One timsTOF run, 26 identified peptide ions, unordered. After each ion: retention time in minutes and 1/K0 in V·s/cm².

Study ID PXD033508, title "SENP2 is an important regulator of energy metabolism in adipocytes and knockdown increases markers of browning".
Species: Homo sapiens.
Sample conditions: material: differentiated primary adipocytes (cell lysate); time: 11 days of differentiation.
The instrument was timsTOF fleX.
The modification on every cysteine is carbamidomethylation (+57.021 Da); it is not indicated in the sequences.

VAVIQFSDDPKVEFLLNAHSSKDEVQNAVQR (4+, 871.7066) RT 48.3 min; 1/K0 = 1.004
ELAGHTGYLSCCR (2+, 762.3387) RT 9.8 min; 1/K0 = 1.004
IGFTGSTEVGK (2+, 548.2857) RT 16.2 min; 1/K0 = 0.852
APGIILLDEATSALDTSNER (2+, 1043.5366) RT 72.1 min; 1/K0 = 1.172
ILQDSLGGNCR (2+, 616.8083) RT 11.2 min; 1/K0 = 0.892
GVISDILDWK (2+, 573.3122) RT 68.6 min; 1/K0 = 0.855
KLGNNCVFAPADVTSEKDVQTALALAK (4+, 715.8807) RT 50.6 min; 1/K0 = 0.978
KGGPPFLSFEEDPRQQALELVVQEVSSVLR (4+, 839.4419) RT 80.4 min; 1/K0 = 0.881
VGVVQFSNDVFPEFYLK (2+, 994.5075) RT 76.1 min; 1/K0 = 1.136
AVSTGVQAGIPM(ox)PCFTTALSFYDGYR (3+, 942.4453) RT 70.5 min; 1/K0 = 0.970
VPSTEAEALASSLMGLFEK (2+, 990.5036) RT 80.4 min; 1/K0 = 1.187
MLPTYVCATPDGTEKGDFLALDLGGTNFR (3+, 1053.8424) RT 64.8 min; 1/K0 = 1.072
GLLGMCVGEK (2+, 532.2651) RT 31.4 min; 1/K0 = 0.841
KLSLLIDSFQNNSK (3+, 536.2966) RT 42.0 min; 1/K0 = 0.772
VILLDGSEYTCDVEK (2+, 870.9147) RT 38.4 min; 1/K0 = 1.064
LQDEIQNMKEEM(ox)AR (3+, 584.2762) RT 12.5 min; 1/K0 = 0.830
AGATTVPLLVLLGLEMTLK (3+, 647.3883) RT 81.3 min; 1/K0 = 0.924
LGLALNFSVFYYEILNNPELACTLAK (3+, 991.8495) RT 80.6 min; 1/K0 = 1.031
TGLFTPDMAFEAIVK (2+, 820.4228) RT 75.4 min; 1/K0 = 1.032
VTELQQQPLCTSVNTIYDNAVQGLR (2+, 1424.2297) RT 66.5 min; 1/K0 = 1.366
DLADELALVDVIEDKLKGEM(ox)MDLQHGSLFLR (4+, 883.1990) RT 80.3 min; 1/K0 = 1.043
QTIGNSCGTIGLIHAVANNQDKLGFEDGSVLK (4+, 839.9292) RT 53.8 min; 1/K0 = 0.975
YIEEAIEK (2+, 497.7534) RT 10.9 min; 1/K0 = 0.824
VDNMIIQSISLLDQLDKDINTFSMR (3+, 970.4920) RT 81.0 min; 1/K0 = 1.026
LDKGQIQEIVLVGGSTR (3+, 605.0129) RT 39.2 min; 1/K0 = 0.815
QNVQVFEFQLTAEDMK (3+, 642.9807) RT 56.9 min; 1/K0 = 0.878